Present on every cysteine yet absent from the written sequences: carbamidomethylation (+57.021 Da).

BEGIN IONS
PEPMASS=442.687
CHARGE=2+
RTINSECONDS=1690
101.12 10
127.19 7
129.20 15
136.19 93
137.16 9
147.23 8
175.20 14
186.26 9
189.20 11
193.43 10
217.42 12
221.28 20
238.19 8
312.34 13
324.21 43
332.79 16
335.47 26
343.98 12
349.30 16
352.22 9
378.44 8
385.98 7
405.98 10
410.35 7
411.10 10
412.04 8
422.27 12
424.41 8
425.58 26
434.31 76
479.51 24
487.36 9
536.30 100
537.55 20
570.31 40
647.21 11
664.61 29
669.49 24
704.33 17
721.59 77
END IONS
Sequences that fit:
* YGQGGSCR | 0.99
Modifications: only the fixed ones
Molecular formula: C34H53N13O13S
Calculated mass: 883.3607 Da
Matched intensity: 42%
Protein: Secernin-2 (Scrn2, Q8VCA8)
Species: Mus musculus
Precursor neutral mass: 883.359 Da
Peaks accounted for: 175.20 = y1, 335.47 = y2, 422.27 = y3, 479.51 = y4, 536.30 = y5, 664.61 = y6, 332.79 = y6^2, 721.59 = y7, 221.28 = b2, 349.30 = b3, 704.33 = y7-NH3, 193.43 = a2, 378.44 = a4

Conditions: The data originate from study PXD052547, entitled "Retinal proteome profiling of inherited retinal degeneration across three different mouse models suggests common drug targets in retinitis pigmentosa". Origin (species): Mus musculus. The sample: material: retina; genotype: RhoP23H/WT heterozygous; health: retinitis pigmentosa model (autosomal dominant). Cleaved with trypsin. The fragmentation method was HCD, and the measurements were made on Orbitrap Fusion Lumos. Fragment masses are of low resolution, good to about 0.5 m/z.